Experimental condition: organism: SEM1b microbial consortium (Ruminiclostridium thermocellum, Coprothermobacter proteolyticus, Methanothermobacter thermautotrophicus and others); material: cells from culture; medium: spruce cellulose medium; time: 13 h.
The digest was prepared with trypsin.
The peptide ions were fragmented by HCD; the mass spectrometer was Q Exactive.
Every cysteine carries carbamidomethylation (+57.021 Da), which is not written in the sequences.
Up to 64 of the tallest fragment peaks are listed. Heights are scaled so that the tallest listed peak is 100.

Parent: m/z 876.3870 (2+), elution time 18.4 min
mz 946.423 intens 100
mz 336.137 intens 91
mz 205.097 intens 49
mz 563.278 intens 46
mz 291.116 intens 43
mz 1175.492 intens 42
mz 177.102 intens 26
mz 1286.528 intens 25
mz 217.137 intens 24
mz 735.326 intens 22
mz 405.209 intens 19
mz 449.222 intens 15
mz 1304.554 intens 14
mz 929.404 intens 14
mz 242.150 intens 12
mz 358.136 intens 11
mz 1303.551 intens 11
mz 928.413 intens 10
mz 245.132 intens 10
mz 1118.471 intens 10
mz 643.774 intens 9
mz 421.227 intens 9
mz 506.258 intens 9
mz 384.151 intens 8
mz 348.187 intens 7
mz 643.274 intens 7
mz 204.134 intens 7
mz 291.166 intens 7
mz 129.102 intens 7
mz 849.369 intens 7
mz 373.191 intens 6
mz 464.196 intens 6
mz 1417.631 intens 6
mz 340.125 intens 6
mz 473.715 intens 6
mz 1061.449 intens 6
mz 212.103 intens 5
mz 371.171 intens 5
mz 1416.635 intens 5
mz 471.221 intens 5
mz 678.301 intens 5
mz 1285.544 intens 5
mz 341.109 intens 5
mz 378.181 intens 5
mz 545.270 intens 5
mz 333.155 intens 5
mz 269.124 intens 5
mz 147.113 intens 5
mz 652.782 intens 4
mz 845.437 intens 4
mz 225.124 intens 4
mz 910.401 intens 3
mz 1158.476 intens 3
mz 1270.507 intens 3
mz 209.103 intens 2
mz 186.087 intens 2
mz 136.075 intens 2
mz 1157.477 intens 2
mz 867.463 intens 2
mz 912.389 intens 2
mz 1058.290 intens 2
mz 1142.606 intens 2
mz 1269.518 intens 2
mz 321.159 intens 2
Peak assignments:
946.423: y11
336.137: b3
205.097: b2
563.278: y7
1175.492: y14
177.102: a2
1286.528: y15-NH3
217.137: int. MI-CO
735.326: y9
405.209: y5
449.222: b4
1304.554: y15+i
929.404: y11-NH3
242.150: int. IQ
358.136: int. QGGD
1303.551: y15
928.413: y11-H2O
245.132: int. MI
1118.471: y13
643.774: y15-H2O²⁺+i
421.227: a4
506.258: y6
384.151: int. GDPN
348.187: y4
643.274: y15-H2O²⁺
204.134: y2
291.166: y3
129.102: y1-H2O
849.369: y10
373.191: int. MIQ
1417.631: y16+i
473.715: y11²⁺
1061.449: y12
212.103: int. PN
1416.635: y16
678.301: y8
1285.544: y15-H2O
545.270: y7-H2O
269.124: int. PNG
147.113: y1
1158.476: y14-NH3
186.087: int. QG
1157.477: y14-H2O
Leading candidate: GFMIQGGDPNGDGTGGSGK (prob. 99%)
Modifications: none | Intensity explained: 86% | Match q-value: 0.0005 | Source protein: Peptidyl-prolyl cis-trans isomerase (Cthe_0068, A3DBI0) | Precursor neutral mass: 1750.759 Da